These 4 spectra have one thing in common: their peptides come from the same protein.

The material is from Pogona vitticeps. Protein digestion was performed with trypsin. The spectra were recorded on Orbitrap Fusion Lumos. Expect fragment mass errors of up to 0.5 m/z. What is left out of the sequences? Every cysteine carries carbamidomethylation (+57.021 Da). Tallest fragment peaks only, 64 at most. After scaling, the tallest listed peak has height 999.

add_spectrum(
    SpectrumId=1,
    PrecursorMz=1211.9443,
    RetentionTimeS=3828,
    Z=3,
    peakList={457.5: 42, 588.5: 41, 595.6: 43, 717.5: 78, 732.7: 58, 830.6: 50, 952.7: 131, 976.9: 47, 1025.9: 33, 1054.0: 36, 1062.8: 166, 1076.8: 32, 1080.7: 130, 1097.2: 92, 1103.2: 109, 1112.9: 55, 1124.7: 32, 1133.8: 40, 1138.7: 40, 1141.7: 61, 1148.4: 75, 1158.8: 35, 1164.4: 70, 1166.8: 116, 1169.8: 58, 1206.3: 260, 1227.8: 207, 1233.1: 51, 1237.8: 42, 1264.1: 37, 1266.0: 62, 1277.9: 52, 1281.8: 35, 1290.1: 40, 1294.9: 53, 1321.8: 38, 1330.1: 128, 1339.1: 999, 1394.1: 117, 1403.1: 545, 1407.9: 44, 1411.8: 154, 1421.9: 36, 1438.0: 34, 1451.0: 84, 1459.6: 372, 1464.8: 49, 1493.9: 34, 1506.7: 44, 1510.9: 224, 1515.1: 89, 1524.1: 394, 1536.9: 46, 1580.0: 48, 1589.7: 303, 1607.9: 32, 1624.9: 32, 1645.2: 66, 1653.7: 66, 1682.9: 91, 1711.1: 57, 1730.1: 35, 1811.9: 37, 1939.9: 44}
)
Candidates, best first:
1) AAADQMEIKPLQRIEQEGDVALFQGYHSYAVR (prob. 99%)
Interpreted peaks: 952.7: y8 | 1080.7: y9 | 1227.8: y10 | 1411.8: y12 | 1510.9: y13 | 1682.9: y15 | 1169.8: y20^2+ | 1339.1: y23^2+ | 1403.1: y24^2+ | 1459.6: y25^2+ | 1524.1: y26^2+ | 1589.7: y27^2+ | 1653.7: y28^2+ | 1711.1: y29^2+ | 457.5: b5 | 588.5: b6 | 717.5: b7 | 830.6: b8 | 976.9: b17^2+ | 1062.8: b19^2+ | 1277.9: b23^2+ | 1493.9: y13-NH3 | 1607.9: y14-H2O | 1394.1: y24-H2O^2+ | 1515.1: y26-H2O^2+ | 1103.2: b20-H2O^2+ | 1330.1: y23-H2O^2+ or y23-NH3^2+ | 1206.3: parent-H2O^3+

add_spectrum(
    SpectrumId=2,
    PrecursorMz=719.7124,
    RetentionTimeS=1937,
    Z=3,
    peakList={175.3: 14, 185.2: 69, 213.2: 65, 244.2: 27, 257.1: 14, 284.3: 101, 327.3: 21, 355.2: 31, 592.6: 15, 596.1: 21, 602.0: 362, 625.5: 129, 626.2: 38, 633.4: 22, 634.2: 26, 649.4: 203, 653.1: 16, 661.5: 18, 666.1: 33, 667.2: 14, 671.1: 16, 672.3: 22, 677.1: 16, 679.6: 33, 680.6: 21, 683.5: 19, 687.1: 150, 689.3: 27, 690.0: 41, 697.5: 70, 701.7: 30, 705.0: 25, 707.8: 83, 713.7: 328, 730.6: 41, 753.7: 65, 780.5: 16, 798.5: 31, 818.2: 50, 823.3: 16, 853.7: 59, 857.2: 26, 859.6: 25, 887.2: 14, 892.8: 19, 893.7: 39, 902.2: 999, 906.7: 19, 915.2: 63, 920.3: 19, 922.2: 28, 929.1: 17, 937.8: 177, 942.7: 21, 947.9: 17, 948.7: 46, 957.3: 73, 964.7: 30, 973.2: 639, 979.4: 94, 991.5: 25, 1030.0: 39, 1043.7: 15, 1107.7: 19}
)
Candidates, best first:
1) VLAAPAEKSTSSRPTSQSPSR (prob. 99%)
Interpreted peaks: 859.6: y8 | 753.7: y14^2+ | 818.2: y15^2+ | 853.7: y16^2+ | 902.2: y17^2+ | 602.0: y17^3+ | 937.8: y18^2+ | 625.5: y18^3+ | 973.2: y19^2+ | 649.4: y19^3+ | 687.1: y20^3+ | 213.2: b2 | 284.3: b3 | 355.2: b4 | 948.7: b19^2+ | 244.2: y2-H2O | 185.2: a2 | 713.7: parent-H2O^3+

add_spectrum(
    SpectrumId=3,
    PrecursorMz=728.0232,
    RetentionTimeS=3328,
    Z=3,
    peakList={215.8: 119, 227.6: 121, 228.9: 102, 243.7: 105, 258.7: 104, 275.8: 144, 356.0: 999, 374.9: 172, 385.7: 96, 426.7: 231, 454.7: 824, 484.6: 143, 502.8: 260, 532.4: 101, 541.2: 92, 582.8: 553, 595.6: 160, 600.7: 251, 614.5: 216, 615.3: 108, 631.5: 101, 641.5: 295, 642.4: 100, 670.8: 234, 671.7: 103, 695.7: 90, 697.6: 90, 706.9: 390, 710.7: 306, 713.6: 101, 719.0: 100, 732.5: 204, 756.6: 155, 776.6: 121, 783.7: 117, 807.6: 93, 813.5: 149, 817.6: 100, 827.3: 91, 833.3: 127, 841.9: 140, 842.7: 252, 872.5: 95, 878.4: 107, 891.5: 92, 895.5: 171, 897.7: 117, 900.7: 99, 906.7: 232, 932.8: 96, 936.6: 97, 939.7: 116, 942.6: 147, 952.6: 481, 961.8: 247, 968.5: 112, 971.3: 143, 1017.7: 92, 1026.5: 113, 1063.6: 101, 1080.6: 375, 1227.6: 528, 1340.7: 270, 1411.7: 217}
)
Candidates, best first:
1) IEQEGDVALFQGYHSYAVR (prob. 99%)
Interpreted peaks: 732.5: y6 | 895.5: y7 | 952.6: y8 | 1080.6: y9 | 1227.6: y10 | 614.5: y10^2+ | 1340.7: y11 | 670.8: y11^2+ | 1411.7: y12 | 813.5: y14^2+ | 841.9: y15^2+ | 906.7: y16^2+ | 1063.6: y9-NH3 | 697.6: y12-H2O^2+

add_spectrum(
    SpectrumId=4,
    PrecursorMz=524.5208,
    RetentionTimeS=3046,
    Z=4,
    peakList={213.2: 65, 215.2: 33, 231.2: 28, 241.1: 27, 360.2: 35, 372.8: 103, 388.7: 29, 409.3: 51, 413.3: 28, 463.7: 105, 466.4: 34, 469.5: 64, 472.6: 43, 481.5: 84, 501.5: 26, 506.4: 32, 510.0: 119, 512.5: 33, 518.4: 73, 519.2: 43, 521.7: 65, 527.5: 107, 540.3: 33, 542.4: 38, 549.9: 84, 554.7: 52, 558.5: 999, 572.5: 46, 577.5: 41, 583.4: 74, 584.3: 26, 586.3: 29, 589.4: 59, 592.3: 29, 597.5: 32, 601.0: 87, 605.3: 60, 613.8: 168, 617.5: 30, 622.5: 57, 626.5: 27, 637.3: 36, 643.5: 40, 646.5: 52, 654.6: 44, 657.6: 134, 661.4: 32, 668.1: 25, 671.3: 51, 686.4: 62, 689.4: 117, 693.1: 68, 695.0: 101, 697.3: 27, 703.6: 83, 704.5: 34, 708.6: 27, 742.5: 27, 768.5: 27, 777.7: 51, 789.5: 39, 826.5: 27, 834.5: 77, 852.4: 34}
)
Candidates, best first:
1) ELSPDFYQPGPEYLKRR (prob. 99%)
Interpreted peaks: 572.5: y4 | 481.5: y7^2+ | 510.0: y8^2+ | 558.5: y9^2+ | 372.8: y9^3+ | 542.4: b5 | 689.4: b6 | 852.4: b7 | 695.0: y11-H2O^2+ | 463.7: y11-H2O^3+ | 215.2: a2 | 613.8: y10-H2O^2+ or y10-NH3^2+

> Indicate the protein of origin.
Junctophilin (JPH2, A0A6J0SFH7).

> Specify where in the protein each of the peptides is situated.
ELSPDFYQPGPEYLKRR (419-435), VLAAPAEKSTSSRPTSQSPSR (532-552), AAADQMEIKPLQRIEQEGDVALFQGYHSYAVR (558-589), IEQEGDVALFQGYHSYAVR (571-589).

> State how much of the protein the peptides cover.
Covered residues: 70/745 (9%).